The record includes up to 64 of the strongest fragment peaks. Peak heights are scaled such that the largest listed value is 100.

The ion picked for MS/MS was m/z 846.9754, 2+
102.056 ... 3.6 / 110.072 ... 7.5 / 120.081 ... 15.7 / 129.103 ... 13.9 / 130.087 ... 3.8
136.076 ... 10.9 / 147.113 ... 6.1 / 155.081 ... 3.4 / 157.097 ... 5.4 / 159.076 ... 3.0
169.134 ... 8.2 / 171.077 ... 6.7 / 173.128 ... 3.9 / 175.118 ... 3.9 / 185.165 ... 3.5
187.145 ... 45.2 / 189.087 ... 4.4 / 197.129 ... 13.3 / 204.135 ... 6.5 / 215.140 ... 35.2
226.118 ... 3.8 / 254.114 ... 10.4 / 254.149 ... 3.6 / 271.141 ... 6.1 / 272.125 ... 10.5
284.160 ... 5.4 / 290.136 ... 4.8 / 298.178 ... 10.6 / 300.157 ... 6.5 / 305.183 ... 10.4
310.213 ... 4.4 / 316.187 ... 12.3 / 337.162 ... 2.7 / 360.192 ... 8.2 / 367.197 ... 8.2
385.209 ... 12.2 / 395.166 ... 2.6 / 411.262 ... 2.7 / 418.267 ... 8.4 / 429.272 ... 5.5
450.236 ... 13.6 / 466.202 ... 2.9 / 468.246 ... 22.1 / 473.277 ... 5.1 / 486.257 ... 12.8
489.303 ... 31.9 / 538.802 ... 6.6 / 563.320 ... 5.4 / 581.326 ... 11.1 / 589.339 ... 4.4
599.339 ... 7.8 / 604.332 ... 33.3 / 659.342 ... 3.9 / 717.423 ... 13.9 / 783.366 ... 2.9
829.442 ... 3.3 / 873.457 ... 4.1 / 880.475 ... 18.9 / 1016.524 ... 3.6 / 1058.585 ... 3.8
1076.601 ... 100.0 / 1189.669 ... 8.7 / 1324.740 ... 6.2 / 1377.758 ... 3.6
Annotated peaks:
  147.113 y1
  204.135 y2
  305.183 y3
  418.267 y4
  489.303 y5
  604.332 y6
  717.423 y7
  880.475 y8
  1076.601 y10
  538.802 y10²⁺
  1189.669 y11
  1377.758 y13
  215.140 b2
  316.187 b3
  129.103 y1-H2O
  130.087 y1-NH3
  1058.585 y10-H2O
  197.129 b2-H2O
  298.178 b3-H2O
  385.209 b4-H2O
  486.257 b5-H2O
  599.339 b6-H2O
  187.145 a2
  159.076 internal-TG
  171.077 internal-TS-H2O
  189.087 internal-TS
  272.125 internal-TST-H2O
  290.136 internal-TST
  300.157 internal-LN(deam)A
  310.213 internal-LPV
  360.192 internal-PVY
  411.262 internal-TLPV
  473.277 internal-LPVY
  659.342 internal-PVYLN(deam)A
  136.076 Y immonium
Interpretation: TLTSTLPVYLN(deam)ALTGK
Confidence: 0.99
Elemental formula: C77H129N17O25; Calculated mass: 1691.9346 Da; Source protein: Protein translocase subunit SecA (secA, P28366); Position in protein: 107-122; Observed mass: 1691.936 Da; Residues whose order the peaks leave open: T1-L2, S4-T5, P7-V8

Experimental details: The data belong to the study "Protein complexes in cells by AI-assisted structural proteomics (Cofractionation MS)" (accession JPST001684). Species: Bacillus subtilis subsp. subtilis str. 168. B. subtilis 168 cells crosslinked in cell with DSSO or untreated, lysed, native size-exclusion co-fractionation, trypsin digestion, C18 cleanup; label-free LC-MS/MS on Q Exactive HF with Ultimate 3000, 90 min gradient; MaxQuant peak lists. The sample: strain: 168. enzyme=trypsin.